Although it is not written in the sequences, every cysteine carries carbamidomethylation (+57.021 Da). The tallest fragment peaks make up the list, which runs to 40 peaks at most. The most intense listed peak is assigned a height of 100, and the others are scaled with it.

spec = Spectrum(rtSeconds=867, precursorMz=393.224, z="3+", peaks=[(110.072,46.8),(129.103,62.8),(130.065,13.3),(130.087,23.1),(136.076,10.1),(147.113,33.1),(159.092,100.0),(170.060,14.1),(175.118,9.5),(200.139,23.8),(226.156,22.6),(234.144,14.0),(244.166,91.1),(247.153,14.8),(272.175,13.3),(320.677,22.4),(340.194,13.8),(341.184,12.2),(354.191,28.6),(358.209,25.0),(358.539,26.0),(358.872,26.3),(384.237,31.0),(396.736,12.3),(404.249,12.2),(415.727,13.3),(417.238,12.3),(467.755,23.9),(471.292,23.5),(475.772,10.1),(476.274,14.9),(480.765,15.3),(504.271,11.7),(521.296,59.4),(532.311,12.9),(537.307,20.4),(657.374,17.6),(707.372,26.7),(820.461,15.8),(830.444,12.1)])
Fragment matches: y1 (147.113), y2 (244.166), y3 (358.209), y4 (471.292), y5 (657.374), y7^2 (475.772), y8^2 (532.311), b3 (384.237), b4 (521.296), b5 (707.372), b5^2 (354.191), b6 (820.461), b7^2 (467.755), y1-18 (129.103), y1-17 (130.087), y2-18 (226.156), y3-17 (341.184), y5-17^2 (320.677), b4-17 (504.271), a2 (200.139), Imm-H (110.072), Imm-W (159.092)
Assignment: NIRHWINPK (99%)
PTMs: none
Chemical formula: C54H84N18O12
Monoisotopic mass: 1176.6516 Da
Matched intensity: 73%
Bond coverage: 8 of 8
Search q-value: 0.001
From protein: Cilia- and flagella-associated protein 276 (CFAP276, Q5T5A4)
Protein positions: 127-135
Precursor neutral mass: 1176.650 Da
Cleavage: one end was not made by the enzyme
Residues whose order the peaks leave open: none

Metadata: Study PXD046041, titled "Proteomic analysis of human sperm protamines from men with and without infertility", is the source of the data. Origin (species): Homo sapiens. Experimental condition: material: sperm; extract: acid-extracted protamines, gel bands of protamine 1 and 2. Proteins were proteolysed with trypsin. Spectra were acquired on Orbitrap Fusion Lumos.